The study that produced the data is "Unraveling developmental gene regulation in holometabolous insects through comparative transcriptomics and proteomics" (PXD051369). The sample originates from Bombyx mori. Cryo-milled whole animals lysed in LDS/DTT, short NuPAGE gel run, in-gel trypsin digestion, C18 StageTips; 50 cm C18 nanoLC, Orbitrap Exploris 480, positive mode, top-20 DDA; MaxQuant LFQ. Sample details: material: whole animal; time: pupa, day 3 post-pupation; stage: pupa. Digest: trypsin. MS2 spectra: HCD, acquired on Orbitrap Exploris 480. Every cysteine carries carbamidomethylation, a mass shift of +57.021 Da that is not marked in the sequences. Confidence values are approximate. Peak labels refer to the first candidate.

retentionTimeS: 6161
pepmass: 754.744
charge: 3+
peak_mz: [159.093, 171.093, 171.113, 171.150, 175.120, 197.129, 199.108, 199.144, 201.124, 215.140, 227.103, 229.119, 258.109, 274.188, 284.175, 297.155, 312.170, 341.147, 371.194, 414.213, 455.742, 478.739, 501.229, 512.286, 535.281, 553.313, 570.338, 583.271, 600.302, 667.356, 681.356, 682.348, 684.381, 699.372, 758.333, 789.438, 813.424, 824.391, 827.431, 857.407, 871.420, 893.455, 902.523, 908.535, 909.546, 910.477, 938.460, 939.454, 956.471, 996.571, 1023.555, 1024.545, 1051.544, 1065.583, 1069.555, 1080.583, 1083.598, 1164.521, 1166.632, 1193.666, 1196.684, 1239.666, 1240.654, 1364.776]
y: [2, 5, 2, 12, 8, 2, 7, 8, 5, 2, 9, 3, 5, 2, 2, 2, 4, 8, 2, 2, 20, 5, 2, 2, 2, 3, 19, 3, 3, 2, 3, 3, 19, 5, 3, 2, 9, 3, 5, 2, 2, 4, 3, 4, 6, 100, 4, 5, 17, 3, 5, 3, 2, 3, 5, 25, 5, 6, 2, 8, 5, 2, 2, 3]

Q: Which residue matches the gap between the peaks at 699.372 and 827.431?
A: The gap amounts to 128.059; the matching residue is glutamine (Q) at residue mass 128.059.

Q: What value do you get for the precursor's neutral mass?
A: The expression (m/z − 1.00728) × 3 evaluates to 2261.210 Da.

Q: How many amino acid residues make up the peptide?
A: The peptide is 21 residues long.

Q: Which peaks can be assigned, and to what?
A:
175.120  y(1)+
274.188  y(2)+
570.338  y(5)+
684.381  y(6)+
813.424  y(7)+
910.477  y(8)+
455.742  y(8)++
1023.555  y(9)+
512.286  y(9)++
1080.583  y(10)+
1193.666  y(11)+
199.144  b(2)+
600.302  b(6)+
699.372  b(7)+
827.431  b(8)+
956.471  b(9)+
1069.555  b(10)+
1239.666  b(12)+
553.313  y(5)-NH3+
667.356  y(6)-NH3+
893.455  y(8)-NH3+
583.271  b(6)-NH3+
681.356  b(7)-H2O+
682.348  b(7)-NH3+
938.460  b(9)-H2O+
1051.544  b(10)-H2O+
171.150  a(2)+
171.113  LG internal
199.108  PE-CO internal
201.124  VT internal
227.103  PE internal
258.109  QE internal
297.155  PAQ internal
341.147  PEN internal
371.194  QEI internal

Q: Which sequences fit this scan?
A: {"VVTENGVQEILGLPENPAQVR": 0.99}

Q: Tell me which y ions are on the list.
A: y1, y2, y5, y6, y7, y8, y9, y10 and y11.

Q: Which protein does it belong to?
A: Uncharacterized protein (101742613, A0A8R2AQY0), residues 210 to 230.

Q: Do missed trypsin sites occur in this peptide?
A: It has none.

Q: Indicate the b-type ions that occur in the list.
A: b2, b6, b7, b8, b9, b10 and b12.